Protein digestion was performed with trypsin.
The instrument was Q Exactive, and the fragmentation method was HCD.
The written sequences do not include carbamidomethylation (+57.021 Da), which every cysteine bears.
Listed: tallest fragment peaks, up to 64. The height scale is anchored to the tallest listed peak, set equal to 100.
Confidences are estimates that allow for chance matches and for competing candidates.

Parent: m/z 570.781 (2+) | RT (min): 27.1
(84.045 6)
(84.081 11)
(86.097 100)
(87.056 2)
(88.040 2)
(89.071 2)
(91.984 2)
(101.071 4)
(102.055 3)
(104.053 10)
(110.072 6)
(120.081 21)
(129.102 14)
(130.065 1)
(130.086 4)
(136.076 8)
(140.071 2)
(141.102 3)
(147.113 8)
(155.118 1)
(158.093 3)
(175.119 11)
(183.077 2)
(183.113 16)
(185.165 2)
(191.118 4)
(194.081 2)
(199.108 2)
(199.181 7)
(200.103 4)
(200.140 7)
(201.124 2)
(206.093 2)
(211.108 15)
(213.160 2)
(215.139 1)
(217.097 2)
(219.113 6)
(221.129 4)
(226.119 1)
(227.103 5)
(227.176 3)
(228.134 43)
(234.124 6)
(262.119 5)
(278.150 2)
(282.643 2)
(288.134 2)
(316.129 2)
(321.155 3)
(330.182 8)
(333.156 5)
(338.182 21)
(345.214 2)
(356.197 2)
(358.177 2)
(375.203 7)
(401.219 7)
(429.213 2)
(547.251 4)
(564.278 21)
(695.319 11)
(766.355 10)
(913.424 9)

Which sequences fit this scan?
LNFAMPEYR
Confidence: 0.99

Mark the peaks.
mz,ion
84.045,E-H2O immonium
86.097,L/I immonium
87.056,N immonium
102.055,E immonium
104.053,M immonium
120.081,F immonium
136.076,Y immonium
158.093,y1-NH3
175.119,y1
191.118,internal FA-CO
199.108,internal PE-CO
200.140,a2
211.108,b2-NH3
219.113,internal FA
227.103,internal PE
228.134,b2
234.124,internal NF-CO
262.119,internal NF
282.643,y4++
321.155,y2-NH3
333.156,internal NFA
338.182,y2
358.177,b3-NH3
375.203,b3
429.213,b4-NH3
547.251,y4-NH3
564.278,y4
695.319,y5
766.355,y6
913.424,y7

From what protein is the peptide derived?
UPF0319 protein EAY46_17285 (EAY46_17285, A0ABR9Z9P9), residues 115 to 123 (not unique: other genes encoding it, 3).

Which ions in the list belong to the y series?
y1, y2, y4, y5, y6 and y7.